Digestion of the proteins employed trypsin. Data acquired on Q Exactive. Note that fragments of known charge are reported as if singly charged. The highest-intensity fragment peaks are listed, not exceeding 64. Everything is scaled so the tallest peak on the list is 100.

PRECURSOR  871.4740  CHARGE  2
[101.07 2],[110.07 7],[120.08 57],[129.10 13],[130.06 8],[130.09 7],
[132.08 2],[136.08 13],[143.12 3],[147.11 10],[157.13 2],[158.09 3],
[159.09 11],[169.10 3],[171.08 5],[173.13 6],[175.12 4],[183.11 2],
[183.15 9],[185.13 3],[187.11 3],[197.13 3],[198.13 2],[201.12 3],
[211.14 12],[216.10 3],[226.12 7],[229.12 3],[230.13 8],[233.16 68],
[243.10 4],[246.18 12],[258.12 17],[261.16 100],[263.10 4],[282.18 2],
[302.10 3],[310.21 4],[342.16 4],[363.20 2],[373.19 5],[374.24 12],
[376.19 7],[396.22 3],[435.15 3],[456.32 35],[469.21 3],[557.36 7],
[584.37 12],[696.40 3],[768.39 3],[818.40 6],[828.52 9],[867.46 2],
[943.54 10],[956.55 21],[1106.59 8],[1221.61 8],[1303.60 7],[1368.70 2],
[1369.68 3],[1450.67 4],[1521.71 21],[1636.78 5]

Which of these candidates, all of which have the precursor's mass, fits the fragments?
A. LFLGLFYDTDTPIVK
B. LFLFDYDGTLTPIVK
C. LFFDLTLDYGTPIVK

Pick B, LFLFDYDGTLTPIVK.

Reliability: 0.99
Marked peaks:
| m/z | ion |
|---|---|
| 120.08 | F immonium |
| 129.10 | y(1)-H2O+ |
| 130.09 | y(1)-NH3+ |
| 136.08 | Y immonium |
| 147.11 | y(1)+ |
| 183.15 | int(PI-CO) |
| 211.14 | int(PI) |
| 233.16 | a(2)+ |
| 246.18 | y(2)+ |
| 261.16 | b(2)+ |
| 263.10 | int(FD) |
| 310.21 | int(PIV) |
| 374.24 | b(3)+ |
| 376.19 | int(LFD) |
| 456.32 | y(4)+ |
| 557.36 | y(5)+ |
| 828.52 | y(8)+ |
| 943.54 | y(9)+ |
| 1368.70 | y(12)+ |